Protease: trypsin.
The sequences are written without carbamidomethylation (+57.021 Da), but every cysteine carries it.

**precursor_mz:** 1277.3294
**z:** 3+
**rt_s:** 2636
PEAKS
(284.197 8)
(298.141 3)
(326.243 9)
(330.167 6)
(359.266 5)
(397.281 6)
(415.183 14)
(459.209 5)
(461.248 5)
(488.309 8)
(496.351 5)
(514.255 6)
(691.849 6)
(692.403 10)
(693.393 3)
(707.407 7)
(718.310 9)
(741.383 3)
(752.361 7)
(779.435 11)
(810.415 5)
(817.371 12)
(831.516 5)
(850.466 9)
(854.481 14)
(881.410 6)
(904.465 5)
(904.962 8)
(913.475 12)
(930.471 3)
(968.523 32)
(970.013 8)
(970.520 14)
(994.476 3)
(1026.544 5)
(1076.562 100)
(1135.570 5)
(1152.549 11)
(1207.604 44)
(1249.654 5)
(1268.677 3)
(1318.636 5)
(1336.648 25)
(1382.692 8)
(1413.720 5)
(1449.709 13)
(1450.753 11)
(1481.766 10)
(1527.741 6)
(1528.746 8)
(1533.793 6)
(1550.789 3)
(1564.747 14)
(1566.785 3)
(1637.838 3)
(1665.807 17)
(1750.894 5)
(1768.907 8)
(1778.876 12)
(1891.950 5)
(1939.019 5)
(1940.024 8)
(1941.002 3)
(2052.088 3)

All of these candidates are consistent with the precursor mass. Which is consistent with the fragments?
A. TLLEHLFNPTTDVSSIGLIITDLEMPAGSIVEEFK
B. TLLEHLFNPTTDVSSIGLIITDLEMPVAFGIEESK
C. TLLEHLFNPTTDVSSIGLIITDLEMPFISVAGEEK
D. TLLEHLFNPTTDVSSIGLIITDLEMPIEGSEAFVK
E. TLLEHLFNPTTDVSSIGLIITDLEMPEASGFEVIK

Answer E: TLLEHLFNPTTDVSSIGLIITDLEMPEASGFEVIK. The counts of b and y ions that match are 22 for A, 21 for B, 21 for C, 21 for D and 26 for E.

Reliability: 0.99
Explained peaks: 284.197 [IGL internal] | 298.141 [PEA internal] | 330.167 [ITD internal] | 359.266 [y3] | 397.281 [IGLI internal] | 415.183 [PTTD internal] | 459.209 [TDLE internal] | 488.309 [y4] | 514.255 [PTTDV internal] | 691.849 [b12 2+] | 692.403 [y6] | 707.407 [b6] | 741.383 [b13 2+] | 779.435 [y7] | 850.466 [y8] | 854.481 [b7] | 904.465 [b17-H2O 2+] | 904.962 [b17-NH3 2+] | 913.475 [b17 2+] | 968.523 [b8] | 970.013 [b18 2+] | 970.520 [b18 2+ isotope] | 1026.544 [b19 2+] | 1076.562 [y10] | 1207.604 [y11] | 1249.654 [b11-H2O] | 1318.636 [y12-H2O] | 1336.648 [y12] | 1382.692 [b12] | 1449.709 [y13] | 1481.766 [b13] | 1550.789 [b14-H2O] | 1564.747 [y14] | 1637.838 [b15-H2O] | 1665.807 [y15] | 1750.894 [b16-H2O] | 1768.907 [b16] | 1778.876 [y16] | 1891.950 [y17] | 1939.019 [b18] | 1940.024 [b18 isotope] | 2052.088 [b19]